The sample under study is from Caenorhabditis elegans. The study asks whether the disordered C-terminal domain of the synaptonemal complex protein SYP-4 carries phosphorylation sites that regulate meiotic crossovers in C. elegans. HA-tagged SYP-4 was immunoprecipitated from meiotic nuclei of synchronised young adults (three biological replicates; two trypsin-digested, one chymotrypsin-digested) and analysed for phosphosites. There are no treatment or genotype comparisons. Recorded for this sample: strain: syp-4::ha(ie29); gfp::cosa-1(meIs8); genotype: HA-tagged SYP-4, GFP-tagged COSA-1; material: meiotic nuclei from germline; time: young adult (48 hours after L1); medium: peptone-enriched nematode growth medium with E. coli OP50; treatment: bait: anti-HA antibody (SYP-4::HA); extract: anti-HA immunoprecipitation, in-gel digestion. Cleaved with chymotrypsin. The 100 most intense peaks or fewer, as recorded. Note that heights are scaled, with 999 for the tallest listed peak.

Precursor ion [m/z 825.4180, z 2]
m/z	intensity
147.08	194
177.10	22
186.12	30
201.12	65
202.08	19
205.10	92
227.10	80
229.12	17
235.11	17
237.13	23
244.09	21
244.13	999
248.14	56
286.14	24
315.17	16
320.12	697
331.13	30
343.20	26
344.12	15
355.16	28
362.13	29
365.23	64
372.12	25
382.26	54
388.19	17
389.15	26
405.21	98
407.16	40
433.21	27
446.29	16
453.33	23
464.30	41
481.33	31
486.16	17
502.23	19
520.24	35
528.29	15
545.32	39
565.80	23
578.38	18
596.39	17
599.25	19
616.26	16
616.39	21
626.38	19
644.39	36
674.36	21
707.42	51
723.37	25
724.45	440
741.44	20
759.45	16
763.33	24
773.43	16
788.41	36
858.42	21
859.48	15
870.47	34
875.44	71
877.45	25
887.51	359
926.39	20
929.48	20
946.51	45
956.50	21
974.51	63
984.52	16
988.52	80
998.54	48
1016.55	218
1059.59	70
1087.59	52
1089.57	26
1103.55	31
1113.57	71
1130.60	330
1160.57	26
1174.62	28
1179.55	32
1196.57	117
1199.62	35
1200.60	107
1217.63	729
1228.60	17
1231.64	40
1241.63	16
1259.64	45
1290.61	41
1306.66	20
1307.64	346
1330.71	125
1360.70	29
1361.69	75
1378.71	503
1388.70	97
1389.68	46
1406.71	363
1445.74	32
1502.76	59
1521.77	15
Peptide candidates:
* FGDLSNEYPRKVPQ 99%
Elemental formula: C74H112N20O23
Matched intensity: 80%
Cleavages seen: 12 of 13
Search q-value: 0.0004
Source protein: Cytochrome b-c1 complex subunit 1, mitochondrial (ucr-1, P98080)
Position in protein: 239-252
Taxon: Caenorhabditis elegans
Neutral mass: 1648.821 Da
Assignments:
mz,ion
244.13,y2
1217.63,y10
320.12,b3
1378.71,a12
724.45,y6
1406.71,b12
887.51,y7
1307.64,b11
1130.60,y9
1016.55,y8
147.08,y1
1330.71,y11
1200.60,y10-NH3
405.21,a4
1388.70,b12-H2O
205.10,b2
227.10,y2-NH3
1113.57,y9-NH3
201.12,internal-LS
1502.76,y13
382.26,internal-PRK
707.42,y6-NH3
998.54,y8-H2O
1389.68,b12-NH3
1290.61,b11-NH3
407.16,internal-NEY
545.32,internal-YPRK
1199.62,y10-H2O
520.24,b5
1445.74,y12
1179.55,b10
481.33,internal-PRKV
331.13,internal-SNE
433.21,b4
389.15,internal-NEY-H2O
343.20,y3
723.37,y12(2+)
763.33,b7
286.14,internal-GDL
565.80,y9(2+)
177.10,a2
244.09,internal-NE
926.39,b8
502.23,b5-H2O
202.08,internal-SN
578.38,internal-PRKVP
229.12,internal-DL
315.17,internal-LSN